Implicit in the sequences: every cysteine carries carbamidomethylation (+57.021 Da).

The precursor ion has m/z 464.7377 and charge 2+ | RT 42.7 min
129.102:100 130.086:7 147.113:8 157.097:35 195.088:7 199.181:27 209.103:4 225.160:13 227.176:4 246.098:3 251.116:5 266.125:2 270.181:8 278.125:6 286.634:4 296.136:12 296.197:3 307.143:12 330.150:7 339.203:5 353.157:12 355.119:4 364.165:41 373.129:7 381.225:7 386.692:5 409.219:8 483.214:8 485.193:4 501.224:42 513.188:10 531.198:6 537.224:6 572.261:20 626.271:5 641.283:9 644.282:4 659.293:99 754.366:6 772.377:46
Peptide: [Carbamyl]-IISAHGCK
How sure: 99%
Close rivals: -
Modified residues: carbamylation on the N-terminus | Elemental formula: C38H65N13O12S | Monoisotopic mass: 927.4596 Da | Share of listed intensity explained: 84% | Cleavages seen: 7 of 7 | From protein: Sodium/potassium-transporting ATPase subunit alpha-3 (ATP1A3, P13637) | Organism: Homo sapiens | Measured neutral mass: 927.461 Da
Assigned peaks: 129.102 -> a1, 130.086 -> y1-17, 147.113 -> y1, 157.097 -> b1, 195.088 -> int HG, 209.103 -> int AH, 251.116 -> y4(2+), 266.125 -> int AHG, 270.181 -> b2, 278.125 -> int SAH-18, 286.634 -> y5(2+), 296.136 -> int SAH, 307.143 -> y2, 330.150 -> y6(2+), 339.203 -> b3-18, 353.157 -> int SAHG, 355.119 -> int HGC, 364.165 -> y3, 386.692 -> y7(2+), 409.219 -> int ISAH, 483.214 -> y4-18, 501.224 -> y4, 572.261 -> y5, 641.283 -> y6-18, 659.293 -> y6, 754.366 -> y7-18, 772.377 -> y7

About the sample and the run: The specimen is from Homo sapiens. Sample conditions: clinical group: histologically normal; time: fetal; material: brain; extract: basic reversed-phase peptide fractionation; method: basic reversed-phase fractionation, LTQ Orbitrap Elite; fraction: 13. The digest was prepared with trypsin. Which fragmentation method? HCD.